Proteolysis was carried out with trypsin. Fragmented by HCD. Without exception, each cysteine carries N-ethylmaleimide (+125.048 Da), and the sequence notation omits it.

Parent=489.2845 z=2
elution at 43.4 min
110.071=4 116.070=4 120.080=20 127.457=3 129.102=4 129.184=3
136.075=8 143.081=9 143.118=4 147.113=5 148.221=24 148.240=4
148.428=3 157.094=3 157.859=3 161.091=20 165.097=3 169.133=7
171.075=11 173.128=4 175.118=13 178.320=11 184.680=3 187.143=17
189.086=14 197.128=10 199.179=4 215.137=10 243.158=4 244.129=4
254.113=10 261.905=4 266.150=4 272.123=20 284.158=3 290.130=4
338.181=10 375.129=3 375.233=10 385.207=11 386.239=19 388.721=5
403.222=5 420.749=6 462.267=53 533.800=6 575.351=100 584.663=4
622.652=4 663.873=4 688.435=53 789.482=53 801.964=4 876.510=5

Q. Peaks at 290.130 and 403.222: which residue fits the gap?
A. Observed difference: 113.092. Matching residue: leucine or isoleucine (L/I). Residue mass: 113.084.

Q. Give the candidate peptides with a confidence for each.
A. TSTLLSTVR (0.99)

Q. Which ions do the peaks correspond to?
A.
  575.351 y(5)
  688.435 y(6)
  789.482 y(7)
  462.267 y(4)
  161.091 a(2)
  272.123 b(3)-H2O
  386.239 y(7)-H2O++
  187.143 TL-CO internal
  189.086 b(2)
  175.118 y(1)
  171.075 b(2)-H2O
  385.207 b(4)-H2O
  197.128 TL-H2O internal
  375.233 y(3)
  215.137 TL internal
  876.510 y(8)
  403.222 b(4)
  290.130 b(3)

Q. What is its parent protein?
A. 26S proteasome non-atpase regulatory subunit 8 (Rt10032_c18g6006, A0A511KNQ0, Rhodotorula toruloides), residues 229 to 237; the same sequence is also encoded elsewhere (other genes: 2).

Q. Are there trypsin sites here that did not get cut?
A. The peptide contains none.

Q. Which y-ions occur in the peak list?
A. y1, y3, y4, y5, y6, y7 and y8.